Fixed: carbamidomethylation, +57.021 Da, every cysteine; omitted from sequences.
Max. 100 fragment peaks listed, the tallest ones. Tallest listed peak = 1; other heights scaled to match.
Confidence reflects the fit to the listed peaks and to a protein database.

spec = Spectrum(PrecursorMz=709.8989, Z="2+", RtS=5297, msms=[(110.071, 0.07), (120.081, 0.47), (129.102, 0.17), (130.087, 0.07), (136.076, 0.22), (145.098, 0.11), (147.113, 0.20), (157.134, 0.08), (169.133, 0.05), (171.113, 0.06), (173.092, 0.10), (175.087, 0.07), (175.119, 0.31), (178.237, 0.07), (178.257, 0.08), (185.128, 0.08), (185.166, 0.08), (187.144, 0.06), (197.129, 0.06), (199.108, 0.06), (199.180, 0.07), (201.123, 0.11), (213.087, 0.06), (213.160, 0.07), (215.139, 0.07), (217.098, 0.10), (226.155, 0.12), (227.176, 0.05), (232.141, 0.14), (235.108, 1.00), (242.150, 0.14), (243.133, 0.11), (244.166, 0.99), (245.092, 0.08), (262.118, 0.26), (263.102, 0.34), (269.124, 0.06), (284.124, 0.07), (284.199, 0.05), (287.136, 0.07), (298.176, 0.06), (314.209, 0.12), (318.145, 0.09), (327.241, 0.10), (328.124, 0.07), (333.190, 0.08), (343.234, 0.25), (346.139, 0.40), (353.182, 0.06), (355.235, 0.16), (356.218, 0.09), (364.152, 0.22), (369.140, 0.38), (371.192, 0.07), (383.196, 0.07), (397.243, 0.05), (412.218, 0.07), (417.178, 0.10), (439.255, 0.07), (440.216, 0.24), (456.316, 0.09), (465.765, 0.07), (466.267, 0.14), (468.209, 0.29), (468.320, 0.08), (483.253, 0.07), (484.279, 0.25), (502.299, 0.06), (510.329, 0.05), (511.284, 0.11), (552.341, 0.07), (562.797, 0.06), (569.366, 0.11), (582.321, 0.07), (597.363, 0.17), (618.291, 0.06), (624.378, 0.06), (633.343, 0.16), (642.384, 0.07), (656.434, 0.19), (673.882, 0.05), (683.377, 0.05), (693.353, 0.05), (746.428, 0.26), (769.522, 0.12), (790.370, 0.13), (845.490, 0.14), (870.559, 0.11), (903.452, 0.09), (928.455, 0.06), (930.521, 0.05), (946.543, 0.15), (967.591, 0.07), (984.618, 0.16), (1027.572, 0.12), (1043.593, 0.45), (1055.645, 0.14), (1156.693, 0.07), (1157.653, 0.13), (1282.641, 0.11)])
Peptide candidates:
  DFTANTLTVIVPK, 0.99
Mods: none | Calculated mass: 1417.7817 Da | Mass error: +1.1 ppm | Cleavages seen: 9 of 12 | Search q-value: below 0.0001
Annotated peaks: 235.108 -> a2, 244.166 -> y2, 120.081 -> immonium F, 346.139 -> b3-18, 263.102 -> b2, 343.234 -> y3, 364.152 -> b3, 147.113 -> y1, 656.434 -> y6, 129.102 -> y1-18, 1055.645 -> y10, 226.155 -> y2-18, 769.522 -> y7, 314.209 -> internal LTV, 870.559 -> y8, 417.178 -> b4-18, 456.316 -> y4, 245.092 -> b2-18, 287.136 -> internal TAN, 1156.693 -> y11, 967.591 -> y9-17, 130.087 -> y1-17, 269.124 -> internal TAN-18

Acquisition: This one is from Moorella thermoacetica ATCC 39073. Enzyme used for proteolysis: trypsin. Fragmentation was carried out by HCD, with Orbitrap Fusion Lumos as the instrument.